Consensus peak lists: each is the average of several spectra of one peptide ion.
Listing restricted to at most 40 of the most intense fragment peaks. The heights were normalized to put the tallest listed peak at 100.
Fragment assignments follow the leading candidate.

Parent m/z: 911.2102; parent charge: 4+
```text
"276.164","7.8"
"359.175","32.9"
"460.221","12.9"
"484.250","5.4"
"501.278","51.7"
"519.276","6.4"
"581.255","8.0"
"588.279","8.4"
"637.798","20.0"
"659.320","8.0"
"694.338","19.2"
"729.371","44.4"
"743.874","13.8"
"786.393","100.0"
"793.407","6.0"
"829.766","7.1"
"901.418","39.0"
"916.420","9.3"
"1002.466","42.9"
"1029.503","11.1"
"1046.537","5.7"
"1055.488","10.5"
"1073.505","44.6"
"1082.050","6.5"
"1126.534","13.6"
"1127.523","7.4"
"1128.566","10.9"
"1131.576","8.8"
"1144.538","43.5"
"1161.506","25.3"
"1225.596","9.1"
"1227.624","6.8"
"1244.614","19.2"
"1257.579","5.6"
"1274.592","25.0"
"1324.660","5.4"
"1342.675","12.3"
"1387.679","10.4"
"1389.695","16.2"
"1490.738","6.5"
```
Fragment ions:
mz,ion
1389.70,y12
1490.74,y13
1274.59,y11-18
637.80,y11-18(2+)
786.39,y14-18(2+)
Top hit: AMPNTPALVN[Deamidated]AGMTSVTPNALVTPEDTADVLNIFR, probability 0.25 or AMPN[Deamidated]TPALVNAGMTSVTPNALVTPEDTADVLNIFR, probability 0.20 or AMPNTPALVNAGMTSVTPN[Deamidated]ALVTPEDTADVLNIFR, probability 0.15

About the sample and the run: The sample originates from Escherichia coli. Spectra were acquired by HCD fragmentation.